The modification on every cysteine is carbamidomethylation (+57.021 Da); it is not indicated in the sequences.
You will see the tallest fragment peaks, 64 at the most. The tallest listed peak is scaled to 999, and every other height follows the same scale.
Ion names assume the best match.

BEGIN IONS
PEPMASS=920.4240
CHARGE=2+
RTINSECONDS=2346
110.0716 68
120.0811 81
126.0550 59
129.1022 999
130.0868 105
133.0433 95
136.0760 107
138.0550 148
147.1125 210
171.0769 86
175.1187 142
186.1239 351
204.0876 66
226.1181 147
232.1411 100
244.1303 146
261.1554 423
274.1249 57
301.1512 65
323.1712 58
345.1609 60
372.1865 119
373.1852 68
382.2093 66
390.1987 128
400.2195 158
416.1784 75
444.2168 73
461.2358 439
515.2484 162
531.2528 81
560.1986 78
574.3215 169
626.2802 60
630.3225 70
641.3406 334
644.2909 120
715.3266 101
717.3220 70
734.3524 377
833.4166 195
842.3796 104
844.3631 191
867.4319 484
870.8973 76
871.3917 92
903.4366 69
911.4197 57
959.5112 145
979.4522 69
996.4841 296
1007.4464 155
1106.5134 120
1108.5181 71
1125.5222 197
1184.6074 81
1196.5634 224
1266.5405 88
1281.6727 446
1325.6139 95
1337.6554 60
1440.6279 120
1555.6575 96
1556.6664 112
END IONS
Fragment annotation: 129.1022 [a2], 130.0868 [y1-NH3], 133.0433 [immonium C(cam)], 136.0760 [immonium Y], 147.1125 [y1], 186.1239 [internal GK], 244.1303 [y2-NH3], 261.1554 [y2], 274.1249 [internal CI], 301.1512 [internal GKD], 345.1609 [internal CIA], 372.1865 [y3-H2O], 382.2093 [b4-H2O], 390.1987 [y3], 400.2195 [b4], 416.1784 [internal GKDD], 444.2168 [y4-NH3], 461.2358 [y4], 515.2484 [b5], 574.3215 [y5], 626.2802 [b6-H2O], 644.2909 [b6], 715.3266 [b7], 717.3220 [y6-NH3], 734.3524 [y6], 833.4166 [y7], 842.3796 [y14²⁺], 844.3631 [b8], 870.8973 [y15²⁺], 871.3917 [y15²⁺ isotope], 911.4197 [parent-H2O²⁺], 979.4522 [y8-NH3], 996.4841 [y8], 1007.4464 [b9], 1106.5134 [b10], 1125.5222 [y9], 1196.5634 [y10], 1266.5405 [b11], 1325.6139 [y11], 1440.6279 [y12], 1555.6575 [y13], 1556.6664 [y13 isotope]
Match: VGKDDEAEYVCIAENK
Match confidence: confident, 99%
PTMs: only the fixed ones
Molecular formula: C77H122N20O30S
Precursor error: -1.2 ppm
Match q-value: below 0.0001
Protein: Neural cell adhesion molecule 1 (NCAM1, G1SQI4)
Protein positions: 275-290
Neutral mass: 1838.833 Da

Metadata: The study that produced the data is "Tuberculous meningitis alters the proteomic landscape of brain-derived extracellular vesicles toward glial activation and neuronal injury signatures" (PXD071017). The origin of the sample is Oryctolagus cuniculus. Sample details: material: brain-derived extracellular vesicles. Digestion protease: trypsin. The mass spectrometer used for acquisition was Orbitrap Exploris 240.